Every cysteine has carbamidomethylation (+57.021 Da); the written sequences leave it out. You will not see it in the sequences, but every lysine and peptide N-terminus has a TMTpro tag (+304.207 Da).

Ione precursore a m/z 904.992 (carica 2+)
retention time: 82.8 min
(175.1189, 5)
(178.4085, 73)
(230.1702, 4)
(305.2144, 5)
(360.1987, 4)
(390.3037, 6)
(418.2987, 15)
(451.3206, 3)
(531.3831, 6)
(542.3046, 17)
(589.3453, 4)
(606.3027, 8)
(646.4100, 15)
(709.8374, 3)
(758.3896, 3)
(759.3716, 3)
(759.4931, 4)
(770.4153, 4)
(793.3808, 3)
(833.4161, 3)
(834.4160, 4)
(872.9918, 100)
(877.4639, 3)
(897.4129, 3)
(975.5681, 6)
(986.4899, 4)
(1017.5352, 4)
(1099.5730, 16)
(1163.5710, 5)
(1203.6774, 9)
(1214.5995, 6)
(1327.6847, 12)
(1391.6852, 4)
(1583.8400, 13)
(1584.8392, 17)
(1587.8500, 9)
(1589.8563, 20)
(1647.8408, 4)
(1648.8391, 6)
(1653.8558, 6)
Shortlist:
1. LLDISELDM[Oxidation]VGAGR - 99%
Mods: oxidation on M9
Chemical formula: C71[13C]7H134N18[15N]2O26S
Monoisotopic mass: 1807.9674 Da
Share of listed intensity explained: 58%
Bonds covered: 8 of 13
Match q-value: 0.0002
Species: Homo sapiens
Order taken from the database: S5-E6, L7-D8, M9-V10, G11-G13
Peaks accounted for: 175.1189 y1, 305.2144 tag ion, 360.1987 y4, 390.3037 a1, 418.2987 b1, 531.3831 b2, 542.3046 y6-CH4SO, 606.3027 y6, 646.4100 b3, 759.4931 b4, 770.4153 y8-CH4SO, 834.4160 y8, 872.9918 precursor-CH4SO^2, 975.5681 b6, 986.4899 y10-CH4SO, 1099.5730 y11-CH4SO, 1163.5710 y11, 1203.6774 b8, 1214.5995 y12-CH4SO, 1327.6847 y13-CH4SO, 1391.6852 y13

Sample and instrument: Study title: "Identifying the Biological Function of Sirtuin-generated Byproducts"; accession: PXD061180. Sample source (organism): Homo sapiens. The sample: strain: HCT116; material: cell lysate; extract: soluble fraction after 48-58 °C heat gradient; multiplexed treatments: water control, O-acetyl-ADP-ribose, ADP-ribose, nicotinamide, NAD, AMP (1 mM each). Proteins were digested with trypsin. Spectra from Orbitrap Fusion Lumos, fragmentation method HCD.